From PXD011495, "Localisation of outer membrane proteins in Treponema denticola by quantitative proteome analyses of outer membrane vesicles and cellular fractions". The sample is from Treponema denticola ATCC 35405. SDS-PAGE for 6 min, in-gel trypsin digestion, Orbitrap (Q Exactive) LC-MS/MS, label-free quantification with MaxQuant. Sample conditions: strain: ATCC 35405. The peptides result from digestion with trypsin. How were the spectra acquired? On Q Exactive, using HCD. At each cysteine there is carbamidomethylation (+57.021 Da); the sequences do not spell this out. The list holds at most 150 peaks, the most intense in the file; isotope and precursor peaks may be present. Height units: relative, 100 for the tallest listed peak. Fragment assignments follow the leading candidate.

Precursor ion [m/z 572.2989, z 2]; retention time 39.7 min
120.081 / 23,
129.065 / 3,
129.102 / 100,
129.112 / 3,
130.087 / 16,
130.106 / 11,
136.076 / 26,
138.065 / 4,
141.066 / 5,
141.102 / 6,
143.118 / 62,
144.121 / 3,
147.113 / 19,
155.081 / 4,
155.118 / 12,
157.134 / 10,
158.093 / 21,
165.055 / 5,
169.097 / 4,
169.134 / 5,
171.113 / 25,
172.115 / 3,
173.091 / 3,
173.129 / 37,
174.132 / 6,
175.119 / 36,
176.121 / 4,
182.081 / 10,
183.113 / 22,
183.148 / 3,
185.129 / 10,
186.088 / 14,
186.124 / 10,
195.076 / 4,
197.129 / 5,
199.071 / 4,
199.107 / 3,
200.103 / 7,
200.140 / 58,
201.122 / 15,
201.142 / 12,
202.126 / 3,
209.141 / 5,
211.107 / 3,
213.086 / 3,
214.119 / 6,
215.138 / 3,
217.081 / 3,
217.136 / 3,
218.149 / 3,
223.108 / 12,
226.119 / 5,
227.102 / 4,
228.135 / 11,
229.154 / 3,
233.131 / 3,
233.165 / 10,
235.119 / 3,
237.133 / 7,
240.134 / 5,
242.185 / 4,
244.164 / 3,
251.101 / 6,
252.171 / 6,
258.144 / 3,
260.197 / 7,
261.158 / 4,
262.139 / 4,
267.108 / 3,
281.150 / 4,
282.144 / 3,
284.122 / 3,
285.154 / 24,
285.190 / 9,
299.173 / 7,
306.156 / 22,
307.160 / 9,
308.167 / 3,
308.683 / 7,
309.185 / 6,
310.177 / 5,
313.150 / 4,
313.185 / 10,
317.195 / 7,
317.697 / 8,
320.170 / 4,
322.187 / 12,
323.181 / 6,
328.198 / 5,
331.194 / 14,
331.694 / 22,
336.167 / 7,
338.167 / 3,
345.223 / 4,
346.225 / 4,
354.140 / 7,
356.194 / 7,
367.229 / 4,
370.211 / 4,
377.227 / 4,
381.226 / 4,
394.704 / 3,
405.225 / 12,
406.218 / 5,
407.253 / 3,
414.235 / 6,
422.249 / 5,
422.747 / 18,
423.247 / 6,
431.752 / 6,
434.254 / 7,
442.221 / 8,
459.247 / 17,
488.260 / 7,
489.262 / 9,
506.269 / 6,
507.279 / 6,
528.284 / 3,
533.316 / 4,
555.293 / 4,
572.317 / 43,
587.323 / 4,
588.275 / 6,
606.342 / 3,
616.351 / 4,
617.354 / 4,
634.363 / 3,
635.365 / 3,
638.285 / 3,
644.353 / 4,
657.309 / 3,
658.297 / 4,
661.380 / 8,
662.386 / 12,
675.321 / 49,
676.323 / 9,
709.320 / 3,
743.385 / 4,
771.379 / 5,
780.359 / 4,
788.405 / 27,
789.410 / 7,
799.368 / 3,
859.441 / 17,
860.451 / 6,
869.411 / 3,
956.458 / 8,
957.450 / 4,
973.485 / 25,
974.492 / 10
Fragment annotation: 143.118: a2+, 675.321: y5+, 175.119: y1+, 788.405: y6+, 973.485: y8+, 171.113: b2+, 285.154: b3+, 120.081: imm(F), 158.093: y1-NH3+, 459.247: y3+, 859.441: y7+, 322.187: y2+, 974.492: y8+ M+1, 676.323: y5+ M+1, 442.221: y3-NH3+, 956.458: y8-NH3+, 354.140: SEH internal, 789.410: y6+ M+1, 356.194: b4+, 299.173: NAL internal, 860.451: y7+ M+1, 328.198: a4+, 771.379: y6-NH3+, 658.297: y5-NH3+, 176.121: y1+ M+1, 338.167: y5++, 657.309: y5-H2O+, 129.112: imm(R), 144.121: a2+ M+1, 172.115: b2+ M+1, 394.704: y6++
Best candidate: AVNALSEHFR, very high
Calculated mass: 1142.5833 Da
Explained intensity: 31%
Backbone bonds with an ion: 7 of 9
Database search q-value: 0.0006
Protein match: DNA topoisomerase (ATP-hydrolyzing) (TDE_2245, Q73KH3)
Position in protein: 120-129
Order taken from the database: A1-V2, S6-E7